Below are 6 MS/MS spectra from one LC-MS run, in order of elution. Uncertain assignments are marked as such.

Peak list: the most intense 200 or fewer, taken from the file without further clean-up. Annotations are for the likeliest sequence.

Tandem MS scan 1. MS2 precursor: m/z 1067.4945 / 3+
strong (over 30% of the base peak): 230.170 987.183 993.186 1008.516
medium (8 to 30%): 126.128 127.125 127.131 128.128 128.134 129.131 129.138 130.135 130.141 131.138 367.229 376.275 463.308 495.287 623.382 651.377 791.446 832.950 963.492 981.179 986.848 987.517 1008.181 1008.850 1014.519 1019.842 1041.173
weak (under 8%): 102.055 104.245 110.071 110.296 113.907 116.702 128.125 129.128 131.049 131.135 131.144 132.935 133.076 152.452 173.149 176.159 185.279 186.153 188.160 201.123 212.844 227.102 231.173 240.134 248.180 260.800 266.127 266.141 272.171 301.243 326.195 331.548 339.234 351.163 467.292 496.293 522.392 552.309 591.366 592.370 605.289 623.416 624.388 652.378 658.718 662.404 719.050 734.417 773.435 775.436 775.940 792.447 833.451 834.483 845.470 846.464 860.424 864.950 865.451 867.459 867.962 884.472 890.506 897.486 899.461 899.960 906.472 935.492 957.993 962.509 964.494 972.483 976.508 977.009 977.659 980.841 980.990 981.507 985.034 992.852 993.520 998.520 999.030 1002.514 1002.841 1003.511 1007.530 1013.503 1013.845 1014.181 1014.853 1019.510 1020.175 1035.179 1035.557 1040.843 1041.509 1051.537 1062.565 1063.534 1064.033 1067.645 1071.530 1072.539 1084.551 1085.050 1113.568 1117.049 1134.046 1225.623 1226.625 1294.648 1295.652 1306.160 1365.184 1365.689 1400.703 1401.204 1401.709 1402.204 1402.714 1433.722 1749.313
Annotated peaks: 230.170 = whole tag, 127.125 = reporter ion, 131.138 = reporter ion, 130.135 = reporter ion, 128.128 = reporter ion, 130.141 = reporter ion, 128.134 = reporter ion, 129.138 = reporter ion, 127.131 = reporter ion, 126.128 = reporter ion, 367.229 = b1, 963.492 = y7, 791.446 = y5, 463.308 = y2, 129.131 = reporter ion, 495.287 = b2, 376.275 = y1, 623.382 = a4, 651.377 = b4, 552.309 = b3, 662.404 = y4, 339.234 = a1, 964.494 = y7+i, 591.366 = y3, 1062.565 = y8, 792.447 = y5+i, 773.435 = y5-18, 906.472 = y6, 231.173 = whole tag+i, 652.378 = b4+i, 467.292 = a2, 592.370 = y3+i, 496.293 = b2+i, 1051.537 = b8-18, 110.071 = Imm-H, 131.135 = reporter ion, 326.195 = b4(2+), 102.055 = Imm-E, 624.388 = a4+i, 131.144 = reporter ion, 129.128 = reporter ion, 128.125 = reporter ion
Putative peptide: [+229.1629]-HQGVMVGMGQK[+229.1629]DS[+79.9663]Y[+79.9663]VGDEAQSK[+229.1629] with an M+2 precursor
Estimated probability: 60%
Runners-up: [+229.1629]-HQGVMVGMGQ[+0.9840]K[+229.1629]DS[+79.9663]Y[+79.9663]VGDEAQSK[+229.1629] with an M+1 precursor (40%)
Deamidation and a 13C precursor both add about 1 Da.

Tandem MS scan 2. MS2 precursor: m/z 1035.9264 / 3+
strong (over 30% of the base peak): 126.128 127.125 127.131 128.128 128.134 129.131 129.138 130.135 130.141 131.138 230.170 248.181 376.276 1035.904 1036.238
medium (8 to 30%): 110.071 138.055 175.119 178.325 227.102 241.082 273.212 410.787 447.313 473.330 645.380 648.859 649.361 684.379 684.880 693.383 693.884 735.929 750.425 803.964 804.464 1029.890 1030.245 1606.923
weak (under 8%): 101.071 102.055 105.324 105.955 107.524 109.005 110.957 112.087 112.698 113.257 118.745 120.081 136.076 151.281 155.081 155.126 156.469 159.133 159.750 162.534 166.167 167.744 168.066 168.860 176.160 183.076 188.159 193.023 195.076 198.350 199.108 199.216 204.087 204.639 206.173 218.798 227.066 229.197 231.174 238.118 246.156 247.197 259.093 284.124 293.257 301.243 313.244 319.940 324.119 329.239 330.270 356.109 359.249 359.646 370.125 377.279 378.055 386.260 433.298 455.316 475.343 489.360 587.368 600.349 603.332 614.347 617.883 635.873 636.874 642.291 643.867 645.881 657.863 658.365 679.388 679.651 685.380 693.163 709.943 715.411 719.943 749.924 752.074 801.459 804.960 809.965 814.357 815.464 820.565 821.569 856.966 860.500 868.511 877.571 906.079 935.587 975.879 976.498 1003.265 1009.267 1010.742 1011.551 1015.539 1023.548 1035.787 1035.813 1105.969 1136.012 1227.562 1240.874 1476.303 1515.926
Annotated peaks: 230.170 = whole tag, 127.131 = reporter ion, 131.138 = reporter ion, 129.131 = reporter ion, 128.128 = reporter ion, 129.138 = reporter ion, 128.134 = reporter ion, 130.141 = reporter ion, 126.128 = reporter ion, 127.125 = reporter ion, 130.135 = reporter ion, 376.276 = y1, 804.464 = y10(2+)+i, 648.859 = b7-18(2+), 803.964 = y10(2+), 693.383 = b8(2+), 684.379 = b8-18(2+), 750.425 = b9(2+)+i, 1606.923 = y10, 693.884 = b8(2+)+i, 649.361 = b7-18(2+)+i, 684.880 = b8-18(2+)+i, 410.787 = y3(2+), 820.565 = y3, 749.924 = b9(2+), 860.500 = y11(2+), 935.587 = y4, 120.081 = Imm-F, 657.863 = b7(2+), 231.174 = whole tag+i, 821.569 = y3+i, 377.279 = y1+i, 658.365 = b7(2+)+i, 614.347 = b6(2+), 685.380 = b8-18(2+)+2i, 804.960 = y10(2+)+2i, 359.249 = y1-17, 284.124 = int. PEG, 101.071 = Imm-Q, 102.055 = Imm-E, 136.076 = Imm-Y
Putative peptide: [+229.1629]-Y[+79.9663]K[+229.1629]VLNASAIPEGQFIDSK[+229.1629]K[+229.1629] with an M+1 precursor
Estimated probability: 65%

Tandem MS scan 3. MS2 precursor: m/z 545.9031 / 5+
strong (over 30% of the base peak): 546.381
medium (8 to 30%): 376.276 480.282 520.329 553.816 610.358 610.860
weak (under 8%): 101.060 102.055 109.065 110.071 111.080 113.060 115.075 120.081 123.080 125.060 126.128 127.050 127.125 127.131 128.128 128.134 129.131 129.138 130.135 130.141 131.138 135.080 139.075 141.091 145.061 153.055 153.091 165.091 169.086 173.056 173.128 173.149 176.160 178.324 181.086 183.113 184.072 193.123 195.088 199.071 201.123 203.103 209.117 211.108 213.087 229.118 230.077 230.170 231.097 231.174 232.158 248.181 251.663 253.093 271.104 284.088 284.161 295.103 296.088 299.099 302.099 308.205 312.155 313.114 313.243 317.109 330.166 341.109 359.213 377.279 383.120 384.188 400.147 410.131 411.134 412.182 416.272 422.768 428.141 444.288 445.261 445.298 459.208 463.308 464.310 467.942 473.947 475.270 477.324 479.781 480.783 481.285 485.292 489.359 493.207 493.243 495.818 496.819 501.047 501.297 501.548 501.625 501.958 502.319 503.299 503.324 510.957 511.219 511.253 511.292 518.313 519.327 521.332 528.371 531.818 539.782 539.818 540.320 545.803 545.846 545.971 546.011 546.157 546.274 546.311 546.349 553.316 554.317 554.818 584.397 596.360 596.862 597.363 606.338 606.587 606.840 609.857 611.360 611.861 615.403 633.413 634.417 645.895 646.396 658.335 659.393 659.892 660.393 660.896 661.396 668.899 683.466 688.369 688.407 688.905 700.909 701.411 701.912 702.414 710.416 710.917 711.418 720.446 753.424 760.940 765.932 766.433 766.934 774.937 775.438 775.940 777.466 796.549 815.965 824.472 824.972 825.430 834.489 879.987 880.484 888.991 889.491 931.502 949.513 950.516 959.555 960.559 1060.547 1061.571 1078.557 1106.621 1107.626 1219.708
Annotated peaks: 610.358 = b7(2+), 480.282 = b5(2+), 520.329 = y3, 553.816 = b6(2+), 376.276 = y1, 610.860 = b7(2+)+i, 554.317 = b6(2+)+i, 659.892 = b8(2+), 480.783 = b5(2+)+i, 230.170 = whole tag, 463.308 = y2, 774.937 = b10(2+), 660.393 = b8(2+)+i, 701.411 = b9-18(2+), 775.438 = b10(2+)+i, 701.912 = b9-18(2+)+i, 127.131 = reporter ion, 502.319 = y3-18, 521.332 = y3+i, 765.932 = b10-18(2+), 130.141 = reporter ion, 129.138 = reporter ion, 231.097 = int. TE, 131.138 = reporter ion, 128.134 = reporter ion, 127.125 = reporter ion, 130.135 = reporter ion, 710.416 = b9(2+), 129.131 = reporter ion, 633.413 = y4, 128.128 = reporter ion, 611.360 = b7(2+)+2i, 126.128 = reporter ion, 554.818 = b6(2+)+2i, 766.433 = b10-18(2+)+i, 120.081 = Imm-F, 201.123 = int. VT, 710.917 = b9(2+)+i, 949.513 = y8, 481.285 = b5(2+)+2i, 464.310 = y2+i, 203.103 = int. TE-28, 232.158 = y2(2+), 102.055 = Imm-E, 824.472 = b11(2+), 775.940 = b10(2+)+2i, 777.466 = y6, 183.113 = int. VT-18, 959.555 = b5, 660.896 = b8(2+)+2i, 308.205 = y4-18(2+), 834.489 = y7, 251.663 = y3-18(2+), 377.279 = y1+i, 330.166 = int. VTE, 145.061 = int. GS, 702.414 = b9-18(2+)+2i, 634.417 = y4+i, 1106.621 = b6, 1078.557 = y9, 615.403 = y4-18, 284.088 = int. EN[+0.9840]G-18, 229.118 = int. EV, 312.155 = int. VTE-18, 889.491 = b12(2+)+i, 888.991 = b12(2+), 950.516 = y8+i, 720.446 = y5, 173.128 = int. VT-28, 317.109 = int. N[+0.9840]GGS, 931.502 = y8-18, 1060.547 = y9-18, 230.077 = int. N[+0.9840]GG, 766.934 = b10-18(2+)+2i, 879.987 = b12-18(2+), 127.050 = int. GS-18, 173.056 = int. N[+0.9840]G, 503.324 = y3-18+i, 824.972 = b11(2+)+i, 539.782 = y9(2+), 711.418 = b9(2+)+2i, 611.861 = b7(2+)+3i, 445.298 = y2-18, 503.299 = y3-17, 960.559 = b5+i, 1219.708 = b7, 880.484 = b12-18(2+)+i, 422.768 = b4(2+), 211.108 = int. EV-18, 213.087 = int. TE-18, 302.099 = int. EN[+0.9840]G, 661.396 = b8(2+)+3i, 815.965 = b11-17(2+), 459.208 = int. TEVE, 1107.626 = b6+i, 359.213 = b1, 231.174 = whole tag+i
Putative peptide: [+229.1629]-EK[+229.1629]GADFLVTEVEN[+0.9840]GGSLGSK[+229.1629]
Estimated probability: 90%

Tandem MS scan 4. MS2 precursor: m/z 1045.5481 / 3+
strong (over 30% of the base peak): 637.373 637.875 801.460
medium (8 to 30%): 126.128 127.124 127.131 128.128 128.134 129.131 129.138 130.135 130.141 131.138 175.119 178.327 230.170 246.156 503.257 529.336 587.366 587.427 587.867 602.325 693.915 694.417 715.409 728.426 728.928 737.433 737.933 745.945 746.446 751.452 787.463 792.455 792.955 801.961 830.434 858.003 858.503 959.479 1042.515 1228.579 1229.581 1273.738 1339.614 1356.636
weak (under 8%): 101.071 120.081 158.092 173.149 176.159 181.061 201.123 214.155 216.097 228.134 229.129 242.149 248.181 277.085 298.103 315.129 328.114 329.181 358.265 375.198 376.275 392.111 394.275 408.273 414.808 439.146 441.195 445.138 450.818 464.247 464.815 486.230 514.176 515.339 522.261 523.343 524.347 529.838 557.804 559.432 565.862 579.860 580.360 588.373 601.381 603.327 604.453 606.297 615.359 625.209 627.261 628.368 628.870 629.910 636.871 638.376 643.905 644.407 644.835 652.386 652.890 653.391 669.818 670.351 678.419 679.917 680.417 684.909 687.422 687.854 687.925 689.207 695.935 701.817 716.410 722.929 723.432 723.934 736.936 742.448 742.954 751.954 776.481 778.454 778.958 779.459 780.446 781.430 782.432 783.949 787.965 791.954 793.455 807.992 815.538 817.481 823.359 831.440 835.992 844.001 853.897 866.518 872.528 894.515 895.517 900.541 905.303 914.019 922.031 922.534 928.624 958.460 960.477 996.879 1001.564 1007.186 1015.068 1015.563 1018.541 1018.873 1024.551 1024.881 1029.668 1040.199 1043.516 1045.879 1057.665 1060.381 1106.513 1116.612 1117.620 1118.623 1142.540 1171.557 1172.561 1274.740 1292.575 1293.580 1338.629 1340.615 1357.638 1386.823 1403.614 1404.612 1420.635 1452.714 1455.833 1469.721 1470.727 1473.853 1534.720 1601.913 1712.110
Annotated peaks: 637.373 = b6(2+), 637.875 = b6(2+)+i, 801.460 = b9(2+), 737.433 = b8(2+), 792.455 = b9-18(2+), 801.961 = b9(2+)+i, 1228.579 = y11-64, 693.915 = b7(2+), 715.409 = y6, 737.933 = b8(2+)+i, 128.128 = reporter ion, 129.138 = reporter ion, 792.955 = b9-18(2+)+i, 1042.515 = y9-64, 728.928 = b8-18(2+)+i, 230.170 = whole tag, 1229.581 = y11-64+i, 127.124 = reporter ion, 127.131 = reporter ion, 128.134 = reporter ion, 728.426 = b8-18(2+), 858.003 = b10(2+), 246.156 = y2, 1356.636 = y12-64, 503.257 = y4, 602.325 = y5, 1273.738 = b6, 131.138 = reporter ion, 830.434 = y7, 694.417 = b7(2+)+i, 959.479 = y8, 126.128 = reporter ion, 529.336 = b4(2+), 858.503 = b10(2+)+i, 129.131 = reporter ion, 130.141 = reporter ion, 587.427 = b1, 175.119 = y1, 130.135 = reporter ion, 1292.575 = y11, 375.198 = y3, 464.815 = b3(2+), 1357.638 = y12-64+i, 1043.516 = y9-64+i, 716.410 = y6+i, 579.860 = b5(2+), 1057.665 = b4, 922.534 = b11(2+)+i, 1469.721 = y13-64, 1274.740 = b6+i, 216.097 = int. SQ, 922.031 = b11(2+), 408.273 = b2(2+), 815.538 = b2, 1171.557 = y10-64, 1473.853 = b8, 1470.727 = y13-64+i, 580.360 = b5(2+)+i, 628.368 = b6-18(2+), 1386.823 = b7, 1106.513 = y9, 1420.635 = y12, 831.440 = y7+i, 1403.614 = y12-17, 1293.580 = y11+i, 486.230 = y4-17, 229.129 = y2-17, 242.149 = int. QI, 928.624 = b3, 603.327 = y5+i, 960.477 = y8+i, 684.909 = b7-18(2+), 1172.561 = y10-64+i, 1601.913 = b9, 201.123 = int. IS, 701.817 = y12-18(2+), 1029.668 = a4, 793.455 = b9-18(2+)+2i, 529.838 = b4(2+)+i, 392.111 = int. M[+15.9949]ED, 101.071 = Imm-Q, 1015.068 = b13(2+), 1455.833 = b8-18, 277.085 = int. EM[+15.9949], 1015.563 = b13(2+)+i, 559.432 = a1, 638.376 = b6(2+)+2i, 158.092 = y1-17, 228.134 = int. VQ, 315.129 = int. QGE, 214.155 = int. QI-28, 628.870 = b6-18(2+)+i, 1404.612 = y12-17+i, 329.181 = int. ISQ
Putative peptide: [+229.1629]-K[+229.1629]K[+100.0160]LETDISQIQGEM[+15.9949]EDIVQEAR
Estimated probability: 90%

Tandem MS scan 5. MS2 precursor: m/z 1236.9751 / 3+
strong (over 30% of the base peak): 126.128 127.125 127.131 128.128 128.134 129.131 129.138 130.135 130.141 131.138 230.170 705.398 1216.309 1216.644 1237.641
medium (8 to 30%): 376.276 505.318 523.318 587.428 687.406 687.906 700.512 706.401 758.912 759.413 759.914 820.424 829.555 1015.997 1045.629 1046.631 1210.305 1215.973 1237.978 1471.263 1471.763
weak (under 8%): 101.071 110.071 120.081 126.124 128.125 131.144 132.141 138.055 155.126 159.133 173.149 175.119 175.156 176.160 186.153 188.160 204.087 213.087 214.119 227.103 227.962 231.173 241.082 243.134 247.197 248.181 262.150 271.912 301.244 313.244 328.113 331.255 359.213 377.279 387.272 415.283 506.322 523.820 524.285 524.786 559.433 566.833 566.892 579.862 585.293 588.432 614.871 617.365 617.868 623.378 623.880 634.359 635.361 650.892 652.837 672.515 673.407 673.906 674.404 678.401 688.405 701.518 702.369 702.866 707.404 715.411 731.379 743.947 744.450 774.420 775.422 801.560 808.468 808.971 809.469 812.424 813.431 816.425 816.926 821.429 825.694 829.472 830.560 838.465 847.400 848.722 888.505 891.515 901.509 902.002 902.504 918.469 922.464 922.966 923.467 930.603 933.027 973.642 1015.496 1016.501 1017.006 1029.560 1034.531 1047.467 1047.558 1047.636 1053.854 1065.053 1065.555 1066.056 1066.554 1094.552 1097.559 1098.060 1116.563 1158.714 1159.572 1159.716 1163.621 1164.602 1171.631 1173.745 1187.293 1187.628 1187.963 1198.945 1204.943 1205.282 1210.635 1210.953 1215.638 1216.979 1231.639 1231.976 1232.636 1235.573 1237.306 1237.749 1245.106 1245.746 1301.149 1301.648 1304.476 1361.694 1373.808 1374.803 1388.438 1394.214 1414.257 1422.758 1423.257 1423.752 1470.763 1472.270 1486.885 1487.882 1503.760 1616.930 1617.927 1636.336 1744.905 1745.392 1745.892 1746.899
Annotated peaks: 705.398 = y4, 230.170 = whole tag, 129.138 = reporter ion, 127.131 = reporter ion, 128.128 = reporter ion, 130.141 = reporter ion, 128.134 = reporter ion, 131.138 = reporter ion, 129.131 = reporter ion, 130.135 = reporter ion, 127.125 = reporter ion, 126.128 = reporter ion, 1045.629 = b5, 706.401 = y4+i, 376.276 = y1, 587.428 = b1, 1046.631 = b5+i, 759.413 = y11(2+)+i, 820.424 = y5, 758.912 = y11(2+), 505.318 = y2, 829.555 = b3, 700.512 = b2, 687.906 = b8(2+)+i, 523.318 = b5(2+), 759.914 = y11(2+)+2i, 687.406 = b8(2+), 559.433 = a1, 588.432 = b1+i, 523.820 = b5(2+)+i, 821.429 = y5+i, 524.285 = y7(2+), 1158.714 = b6, 707.404 = y4+2i, 623.378 = b7(2+), 830.560 = b3+i, 688.405 = b8(2+)+2i, 1374.803 = b8+i, 1159.716 = b6+i, 231.173 = whole tag+i, 743.947 = b9(2+), 524.786 = y7(2+)+i, 652.837 = y9(2+), 1047.636 = b5+2i, 678.401 = b8-18(2+), 1047.558 = y7, 1373.808 = b8, 377.279 = y1+i, 701.518 = b2+i, 816.926 = y12(2+)+i, 1487.882 = b9+i, 1159.572 = y8-17, 672.515 = a2, 930.603 = b4, 579.862 = b6(2+), 415.283 = b3(2+), 243.134 = int. LE, 816.425 = y12(2+), 1245.746 = b7, 128.125 = reporter ion, 126.124 = reporter ion, 801.560 = a3, 634.359 = y3, 1486.885 = b9, 101.071 = Imm-Q, 132.141 = reporter ion+i, 506.322 = y2+i, 635.361 = y3+i, 702.369 = y10(2+), 1029.560 = y7-18, 702.866 = y10(2+)+i, 623.880 = b7(2+)+i, 744.450 = b9(2+)+i, 131.144 = reporter ion
Putative peptide: [+229.1629]-K[+229.1629]LETDISQIQGEM[+15.9949]EDIVQEARN[+0.9840]AEEK[+229.1629] with an M+1 precursor
Estimated probability: 90%

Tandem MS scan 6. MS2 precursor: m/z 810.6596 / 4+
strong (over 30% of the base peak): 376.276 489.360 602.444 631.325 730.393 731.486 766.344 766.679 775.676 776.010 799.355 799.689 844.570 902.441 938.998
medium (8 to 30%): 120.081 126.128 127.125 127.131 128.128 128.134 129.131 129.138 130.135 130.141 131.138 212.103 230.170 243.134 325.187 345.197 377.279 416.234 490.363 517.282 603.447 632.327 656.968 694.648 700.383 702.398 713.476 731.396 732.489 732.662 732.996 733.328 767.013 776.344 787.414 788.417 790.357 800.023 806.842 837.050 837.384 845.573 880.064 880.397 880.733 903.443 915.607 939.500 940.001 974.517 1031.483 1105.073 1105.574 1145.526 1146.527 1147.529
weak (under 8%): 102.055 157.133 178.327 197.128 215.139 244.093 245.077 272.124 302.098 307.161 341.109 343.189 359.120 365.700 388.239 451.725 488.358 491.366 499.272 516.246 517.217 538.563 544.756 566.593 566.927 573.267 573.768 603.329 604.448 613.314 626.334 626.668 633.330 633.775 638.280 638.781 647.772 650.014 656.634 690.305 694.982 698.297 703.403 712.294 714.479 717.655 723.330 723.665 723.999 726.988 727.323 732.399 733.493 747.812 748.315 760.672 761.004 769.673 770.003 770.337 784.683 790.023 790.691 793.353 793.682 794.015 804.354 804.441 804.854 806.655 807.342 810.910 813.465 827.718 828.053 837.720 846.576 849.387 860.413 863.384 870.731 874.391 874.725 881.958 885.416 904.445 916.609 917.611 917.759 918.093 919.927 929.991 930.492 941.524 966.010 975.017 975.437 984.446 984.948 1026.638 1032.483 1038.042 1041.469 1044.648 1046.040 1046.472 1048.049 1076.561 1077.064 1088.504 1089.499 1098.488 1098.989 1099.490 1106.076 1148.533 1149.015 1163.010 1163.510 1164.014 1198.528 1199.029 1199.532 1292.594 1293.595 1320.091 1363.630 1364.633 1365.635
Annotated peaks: 376.276 = y1, 489.360 = y2, 631.325 = b4, 602.444 = y3, 731.486 = y4, 902.441 = b7, 844.570 = y5, 730.393 = b5, 938.998 = y14(2+), 120.081 = Imm-F, 230.170 = whole tag, 490.363 = y2+i, 915.607 = y6, 1145.526 = b10, 939.500 = y14(2+)+i, 732.489 = y4+i, 903.443 = b7+i, 603.447 = y3+i, 787.414 = b6, 127.131 = reporter ion, 1146.527 = b10+i, 377.279 = y1+i, 129.138 = reporter ion, 130.135 = reporter ion, 517.282 = b3, 632.327 = b4+i, 845.573 = y5+i, 128.128 = reporter ion, 416.234 = b2, 128.134 = reporter ion, 212.103 = int. PN, 1031.483 = b8, 731.396 = b5+i, 130.141 = reporter ion, 129.131 = reporter ion, 131.138 = reporter ion, 713.476 = y4-18, 974.517 = y15(2+), 345.197 = b1, 127.125 = reporter ion, 126.128 = reporter ion, 1105.073 = y18(2+), 1147.529 = b10+2i, 325.187 = int. PNI, 940.001 = y14(2+)+2i, 243.134 = int. LE, 702.398 = a5, 788.417 = b6+i, 1105.574 = y18(2+)+i, 916.609 = y6+i, 215.139 = int. LE-28, 1032.483 = b8+i, 1363.630 = b12, 302.098 = int. GDE, 975.017 = y15(2+)+i, 1292.594 = b11, 1364.633 = b12+i, 1088.504 = b9, 930.492 = y14-17(2+), 904.445 = b7+2i, 102.055 = Imm-E, 603.329 = a4, 881.958 = y13-17(2+), 1077.064 = y17(2+)+i, 1365.635 = b12+2i, 359.120 = int. GDEG, 1026.638 = y7-18, 1293.595 = b11+i, 1048.049 = y16(2+), 244.093 = int. NE, 1076.561 = y17(2+), 1044.648 = y7, 1089.499 = b9+i, 732.399 = b5+2i, 491.366 = y2+2i, 604.448 = y3+2i, 633.330 = b4+2i, 245.077 = int. DE, 613.314 = b4-18, 272.124 = int. VGD, 846.576 = y5+2i, 1106.076 = y18(2+)+2i, 917.611 = y6+2i, 714.479 = y4-18+i, 499.272 = b3-18, 1148.533 = b10+3i, 929.991 = y14-18(2+), 388.239 = a2, 703.403 = a5+i, 966.010 = y15-17(2+), 885.416 = b7-17
Putative peptide: [+229.1629]-DATNVGDEGGFAPNILENNEALELLK[+229.1629] and a calcium ion in place of two protons (+37.947 Da), position not fixed by the fragments
Estimated probability: 90%

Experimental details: Sample origin: Mus musculus. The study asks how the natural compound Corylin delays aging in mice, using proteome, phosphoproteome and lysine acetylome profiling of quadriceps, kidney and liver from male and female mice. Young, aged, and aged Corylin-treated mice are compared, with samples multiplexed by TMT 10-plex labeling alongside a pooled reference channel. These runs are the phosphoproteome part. Conditions of this sample: strain: C57BL/6J; material: quadriceps muscle; extract: TiO2 phosphopeptide enrichment (acetyl-lysine flow-through); sex: male; mixed groups: young, aged, aged + Corylin, pooled reference. The peptides come from proteins digested with trypsin. MS/MS acquired on Orbitrap Fusion Lumos.